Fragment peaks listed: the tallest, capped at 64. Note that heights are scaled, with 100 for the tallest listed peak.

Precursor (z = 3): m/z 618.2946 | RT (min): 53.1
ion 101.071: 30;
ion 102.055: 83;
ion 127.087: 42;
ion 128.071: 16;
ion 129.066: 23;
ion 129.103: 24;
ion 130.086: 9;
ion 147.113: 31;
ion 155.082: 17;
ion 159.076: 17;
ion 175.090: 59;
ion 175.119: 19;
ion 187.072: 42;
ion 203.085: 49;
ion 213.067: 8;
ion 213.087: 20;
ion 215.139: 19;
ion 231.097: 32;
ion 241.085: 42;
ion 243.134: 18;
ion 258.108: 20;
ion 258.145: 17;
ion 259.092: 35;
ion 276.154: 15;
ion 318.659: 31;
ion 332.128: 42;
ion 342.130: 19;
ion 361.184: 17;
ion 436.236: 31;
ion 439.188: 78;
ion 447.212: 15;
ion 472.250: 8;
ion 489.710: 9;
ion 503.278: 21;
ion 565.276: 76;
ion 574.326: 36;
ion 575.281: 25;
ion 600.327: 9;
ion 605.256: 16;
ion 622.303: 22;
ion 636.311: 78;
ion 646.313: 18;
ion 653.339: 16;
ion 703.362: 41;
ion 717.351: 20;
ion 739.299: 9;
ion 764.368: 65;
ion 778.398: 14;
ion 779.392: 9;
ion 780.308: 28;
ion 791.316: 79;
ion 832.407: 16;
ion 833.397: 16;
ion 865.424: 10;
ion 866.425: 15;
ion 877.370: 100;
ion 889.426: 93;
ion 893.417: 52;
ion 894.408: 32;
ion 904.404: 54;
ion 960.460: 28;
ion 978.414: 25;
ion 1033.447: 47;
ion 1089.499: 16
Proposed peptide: H[Carbamidomethyl]LQEAQEAGEEANIEK (weak); or [Carbamidomethyl]-HLQEAQEAGEEANIEK (very weak)
The doubt is over which residue is modified.
Observed mass: 1851.862 Da
Annotated peaks (first sequence):
| m/z | ion |
|---|---|
| 101.07 | imm Q |
| 102.06 | imm E |
| 129.10 | y1-18 |
| 130.09 | y1-17 |
| 147.11 | y1 |
| 258.11 | internal EAG |
| 258.15 | y2-18 |
| 276.15 | y2 |
| 318.66 | b5(2+) |
| 436.24 | b3 |
| 447.21 | b7(2+) |
| 503.28 | y4 |
| 565.28 | b4 |
| 574.33 | y5 |
| 636.31 | b5 |
| 703.36 | y6 |
| 764.37 | b6 |
| 832.41 | y7 |
| 889.43 | y8 |
| 893.42 | b7 |
| 960.46 | y9 |
| 1089.50 | y10 |

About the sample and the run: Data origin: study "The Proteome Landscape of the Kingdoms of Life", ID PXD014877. Protease used: trypsin. Recorded with HCD fragmentation (instrument: Q Exactive).